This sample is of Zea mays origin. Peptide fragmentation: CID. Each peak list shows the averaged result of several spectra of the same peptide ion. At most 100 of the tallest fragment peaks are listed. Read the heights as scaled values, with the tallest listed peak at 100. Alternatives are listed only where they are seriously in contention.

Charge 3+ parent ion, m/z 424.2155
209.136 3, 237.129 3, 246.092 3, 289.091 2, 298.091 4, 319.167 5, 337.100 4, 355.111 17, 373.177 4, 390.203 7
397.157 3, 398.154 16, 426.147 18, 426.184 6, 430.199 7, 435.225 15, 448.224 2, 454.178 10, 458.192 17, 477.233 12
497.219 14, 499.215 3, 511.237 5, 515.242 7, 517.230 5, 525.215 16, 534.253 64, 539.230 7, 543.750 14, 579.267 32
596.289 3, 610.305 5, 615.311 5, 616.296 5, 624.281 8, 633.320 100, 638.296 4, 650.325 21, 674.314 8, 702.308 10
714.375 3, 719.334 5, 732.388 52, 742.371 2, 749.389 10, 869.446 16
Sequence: LAGC(cam)HVVGSAGSR (99%)
Mods: carbamidomethylation on C4
Calculated monoisotopic mass: 1269.6248 Da
Intensity explained: 73%
Order taken from the database: G11-R13
Labelled peaks:
  633.320 y7
  534.253 y6
  732.388 y8
  579.267 y12^2
  426.147 internal AGC(cam)H
  355.111 internal GC(cam)H
  869.446 y9
  435.225 y9^2
  543.750 y11^2
  477.233 y5
  454.178 internal GC(cam)HV
  390.203 y4
  539.230 b5
  515.242 y10^2
  517.230 y6-NH3
  615.311 y7-H2O
  610.305 a6
  319.167 y3
  616.296 y7-NH3
  511.237 a5
  638.296 b6
  298.091 internal C(cam)H
  373.177 y4-NH3
  714.375 y8-H2O
  397.157 internal C(cam)HV
  209.136 internal HV-CO
  237.129 internal HV
  289.091 internal AGC(cam)